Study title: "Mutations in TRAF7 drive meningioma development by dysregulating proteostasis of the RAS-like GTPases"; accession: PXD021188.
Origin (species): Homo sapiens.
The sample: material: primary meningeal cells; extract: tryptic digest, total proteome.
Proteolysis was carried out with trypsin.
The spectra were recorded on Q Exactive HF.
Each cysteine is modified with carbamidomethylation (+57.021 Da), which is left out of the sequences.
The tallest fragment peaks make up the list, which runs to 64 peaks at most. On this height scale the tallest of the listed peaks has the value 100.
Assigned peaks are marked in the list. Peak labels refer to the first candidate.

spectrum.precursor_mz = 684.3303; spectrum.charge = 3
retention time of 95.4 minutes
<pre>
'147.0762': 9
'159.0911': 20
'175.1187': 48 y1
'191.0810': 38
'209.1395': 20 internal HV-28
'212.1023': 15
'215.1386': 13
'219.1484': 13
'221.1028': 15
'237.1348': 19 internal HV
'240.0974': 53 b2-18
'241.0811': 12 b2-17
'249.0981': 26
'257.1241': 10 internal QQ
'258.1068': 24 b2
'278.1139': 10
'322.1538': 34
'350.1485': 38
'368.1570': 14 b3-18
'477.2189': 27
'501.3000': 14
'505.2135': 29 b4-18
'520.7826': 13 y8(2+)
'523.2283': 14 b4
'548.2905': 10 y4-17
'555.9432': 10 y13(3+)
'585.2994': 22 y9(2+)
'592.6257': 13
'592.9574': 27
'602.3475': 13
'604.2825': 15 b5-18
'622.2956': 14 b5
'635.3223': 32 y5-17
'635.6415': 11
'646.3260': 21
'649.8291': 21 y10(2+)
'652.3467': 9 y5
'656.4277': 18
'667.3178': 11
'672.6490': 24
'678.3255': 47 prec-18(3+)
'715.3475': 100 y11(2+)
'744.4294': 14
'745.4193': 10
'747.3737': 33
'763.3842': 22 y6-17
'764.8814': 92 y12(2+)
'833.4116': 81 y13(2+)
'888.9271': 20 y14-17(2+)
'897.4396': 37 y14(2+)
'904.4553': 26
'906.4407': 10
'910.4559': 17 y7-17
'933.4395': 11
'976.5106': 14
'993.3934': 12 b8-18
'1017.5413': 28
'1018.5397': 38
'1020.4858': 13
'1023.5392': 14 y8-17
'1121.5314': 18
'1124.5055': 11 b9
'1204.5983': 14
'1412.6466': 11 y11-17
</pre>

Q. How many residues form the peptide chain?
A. A total of 16 residues.

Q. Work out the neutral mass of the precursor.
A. 2049.969 Da, found by subtracting 1.00728 from the m/z and multiplying the difference by 3.

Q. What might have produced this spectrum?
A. EQQHVMEELFQSSFRR, 0.99